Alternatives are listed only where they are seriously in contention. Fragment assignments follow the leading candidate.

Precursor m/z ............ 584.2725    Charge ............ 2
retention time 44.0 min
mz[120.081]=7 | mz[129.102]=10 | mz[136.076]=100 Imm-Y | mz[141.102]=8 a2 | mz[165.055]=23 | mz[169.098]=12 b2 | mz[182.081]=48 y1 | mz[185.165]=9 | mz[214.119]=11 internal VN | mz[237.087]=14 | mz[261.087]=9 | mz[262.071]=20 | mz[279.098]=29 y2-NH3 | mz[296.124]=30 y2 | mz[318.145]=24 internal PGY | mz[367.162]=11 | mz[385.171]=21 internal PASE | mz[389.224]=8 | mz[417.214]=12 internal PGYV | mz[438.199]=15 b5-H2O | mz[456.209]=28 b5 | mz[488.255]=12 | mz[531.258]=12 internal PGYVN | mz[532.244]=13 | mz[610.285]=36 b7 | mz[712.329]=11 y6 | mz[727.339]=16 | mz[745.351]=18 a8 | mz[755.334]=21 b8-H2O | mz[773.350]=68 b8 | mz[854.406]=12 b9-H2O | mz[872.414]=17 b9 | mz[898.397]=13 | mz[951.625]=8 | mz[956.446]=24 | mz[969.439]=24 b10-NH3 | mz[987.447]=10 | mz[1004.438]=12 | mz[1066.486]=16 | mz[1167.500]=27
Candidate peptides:
1) APASEPGYVNY (secure, 98%)
PTMs: none
Organism: Homo sapiens
Precursor neutral mass: 1166.530 Da

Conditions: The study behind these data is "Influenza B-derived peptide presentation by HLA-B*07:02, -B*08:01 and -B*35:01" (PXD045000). The sample under study is from Homo sapiens. Conditions of this sample: strain: C1R.B*35:01; material: B-lymphoblastoid cells; genotype: transfected with HLA-B*35:01; treatment: uninfected; extract: HLA class I peptides immunopurified with W6/32 antibody; fraction: pool 2. No protease was added before measurement. Run on Q Exactive.